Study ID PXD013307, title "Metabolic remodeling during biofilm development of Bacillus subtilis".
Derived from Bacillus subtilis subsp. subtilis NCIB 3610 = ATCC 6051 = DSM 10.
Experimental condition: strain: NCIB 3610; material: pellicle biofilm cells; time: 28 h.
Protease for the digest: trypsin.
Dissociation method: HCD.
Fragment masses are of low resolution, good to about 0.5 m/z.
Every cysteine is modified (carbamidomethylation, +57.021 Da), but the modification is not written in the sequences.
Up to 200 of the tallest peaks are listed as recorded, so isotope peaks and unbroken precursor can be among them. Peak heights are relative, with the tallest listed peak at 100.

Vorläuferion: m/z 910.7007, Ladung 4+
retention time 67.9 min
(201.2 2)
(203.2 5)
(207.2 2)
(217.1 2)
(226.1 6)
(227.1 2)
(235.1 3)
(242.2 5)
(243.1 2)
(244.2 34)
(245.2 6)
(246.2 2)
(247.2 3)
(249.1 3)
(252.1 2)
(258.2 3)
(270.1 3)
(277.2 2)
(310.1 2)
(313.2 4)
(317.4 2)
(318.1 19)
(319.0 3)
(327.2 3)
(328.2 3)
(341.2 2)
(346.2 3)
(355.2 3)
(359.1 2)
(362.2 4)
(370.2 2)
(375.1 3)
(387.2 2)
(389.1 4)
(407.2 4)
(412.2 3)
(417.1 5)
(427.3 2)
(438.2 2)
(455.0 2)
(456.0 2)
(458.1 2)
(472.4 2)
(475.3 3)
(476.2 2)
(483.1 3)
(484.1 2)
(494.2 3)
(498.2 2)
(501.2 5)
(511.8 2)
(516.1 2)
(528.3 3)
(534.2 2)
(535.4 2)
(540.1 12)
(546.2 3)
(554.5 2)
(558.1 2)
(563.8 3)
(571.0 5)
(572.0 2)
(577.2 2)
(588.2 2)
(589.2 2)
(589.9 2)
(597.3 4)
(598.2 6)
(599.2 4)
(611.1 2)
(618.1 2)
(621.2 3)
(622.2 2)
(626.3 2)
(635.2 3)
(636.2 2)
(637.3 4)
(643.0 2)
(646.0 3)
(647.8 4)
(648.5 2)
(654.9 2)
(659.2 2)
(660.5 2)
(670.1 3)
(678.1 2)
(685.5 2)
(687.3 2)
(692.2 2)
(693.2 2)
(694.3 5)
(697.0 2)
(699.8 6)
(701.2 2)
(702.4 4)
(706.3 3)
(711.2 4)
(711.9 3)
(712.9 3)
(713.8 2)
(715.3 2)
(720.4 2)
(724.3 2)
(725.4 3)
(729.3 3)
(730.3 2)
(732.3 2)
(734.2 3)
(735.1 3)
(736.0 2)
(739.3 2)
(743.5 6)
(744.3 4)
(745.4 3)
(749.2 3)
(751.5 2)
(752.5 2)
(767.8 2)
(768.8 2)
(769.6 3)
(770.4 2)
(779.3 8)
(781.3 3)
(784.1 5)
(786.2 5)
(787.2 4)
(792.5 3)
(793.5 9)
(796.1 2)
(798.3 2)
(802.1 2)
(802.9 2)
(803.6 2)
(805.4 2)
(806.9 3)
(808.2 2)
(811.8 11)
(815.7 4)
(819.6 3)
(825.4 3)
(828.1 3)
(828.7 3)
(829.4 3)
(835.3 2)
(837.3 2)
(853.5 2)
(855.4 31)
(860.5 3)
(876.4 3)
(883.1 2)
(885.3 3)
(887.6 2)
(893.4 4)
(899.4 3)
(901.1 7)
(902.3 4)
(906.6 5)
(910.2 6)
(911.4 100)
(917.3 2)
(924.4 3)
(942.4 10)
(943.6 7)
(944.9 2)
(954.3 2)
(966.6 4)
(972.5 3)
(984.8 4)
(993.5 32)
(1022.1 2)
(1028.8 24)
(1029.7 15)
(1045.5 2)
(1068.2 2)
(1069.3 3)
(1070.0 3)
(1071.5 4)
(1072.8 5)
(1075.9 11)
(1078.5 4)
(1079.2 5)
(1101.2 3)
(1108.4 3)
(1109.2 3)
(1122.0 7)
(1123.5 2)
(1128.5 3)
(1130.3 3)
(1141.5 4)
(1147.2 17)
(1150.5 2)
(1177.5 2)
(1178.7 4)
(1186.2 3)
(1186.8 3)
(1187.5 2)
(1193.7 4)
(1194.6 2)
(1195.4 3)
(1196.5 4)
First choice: AMDVCANHKIEESVAYLSSIIDDVRESISYPK, almost certain
Mods: only the fixed ones; Share of listed intensity explained: 17%; Protein: Uncharacterized protein YfmG (yfmG, O34722); Order not fixed by the main ion series: A1-M2, A6-H8, K9-E11, A15-L17, S19-D22, V24-E26, S27-I28, P31-K32
Fragment matches:
m/z 244.2: y2
m/z 1028.8: y18^2
m/z 318.1: b3
m/z 540.1: y9^2
m/z 811.8: y14^2
m/z 699.8: b12^2
m/z 743.5: b13^2
m/z 417.1: b4
m/z 203.2: b2
m/z 694.3: y6
m/z 407.2: y3
m/z 966.6: b17^2
m/z 1193.7: y10
m/z 494.2: y4
m/z 1186.2: y21^2
m/z 899.4: b8
m/z 577.2: b5
m/z 1194.6: y10+i